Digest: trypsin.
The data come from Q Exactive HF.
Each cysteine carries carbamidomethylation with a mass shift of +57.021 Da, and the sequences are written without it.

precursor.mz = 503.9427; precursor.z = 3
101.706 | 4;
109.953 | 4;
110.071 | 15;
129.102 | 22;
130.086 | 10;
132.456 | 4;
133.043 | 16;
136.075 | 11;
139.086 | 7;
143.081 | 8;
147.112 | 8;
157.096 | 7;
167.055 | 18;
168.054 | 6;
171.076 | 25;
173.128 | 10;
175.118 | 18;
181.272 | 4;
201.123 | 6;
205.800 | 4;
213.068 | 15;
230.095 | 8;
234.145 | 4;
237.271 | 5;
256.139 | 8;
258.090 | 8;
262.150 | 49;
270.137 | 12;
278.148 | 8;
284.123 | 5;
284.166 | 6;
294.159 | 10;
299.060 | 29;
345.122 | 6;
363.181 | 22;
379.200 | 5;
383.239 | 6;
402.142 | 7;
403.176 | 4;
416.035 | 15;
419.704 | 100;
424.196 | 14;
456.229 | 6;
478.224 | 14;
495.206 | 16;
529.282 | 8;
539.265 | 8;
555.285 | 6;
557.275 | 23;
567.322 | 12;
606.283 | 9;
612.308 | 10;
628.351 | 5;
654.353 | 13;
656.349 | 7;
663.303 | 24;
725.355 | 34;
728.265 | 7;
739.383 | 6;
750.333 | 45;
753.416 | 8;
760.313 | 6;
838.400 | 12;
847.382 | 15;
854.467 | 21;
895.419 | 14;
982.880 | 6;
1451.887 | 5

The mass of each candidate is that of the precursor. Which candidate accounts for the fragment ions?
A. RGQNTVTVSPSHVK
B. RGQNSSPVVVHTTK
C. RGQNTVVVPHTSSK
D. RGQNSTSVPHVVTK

Final answer: A, RGQNTVTVSPSHVK.

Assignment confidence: 99%
Annotated peaks:
110.071  H immonium
129.102  y1-H2O
130.086  y1-NH3
147.112  y1
270.137  b5-H2O++
284.166  y5++
379.200  b7++
383.239  y3
456.229  b4
529.282  a5
539.265  b5-H2O
555.285  b11-H2O++
557.275  b5
567.322  y5
628.351  a6
654.353  y6
656.349  b6
739.383  b7-H2O
753.416  y7
854.467  y8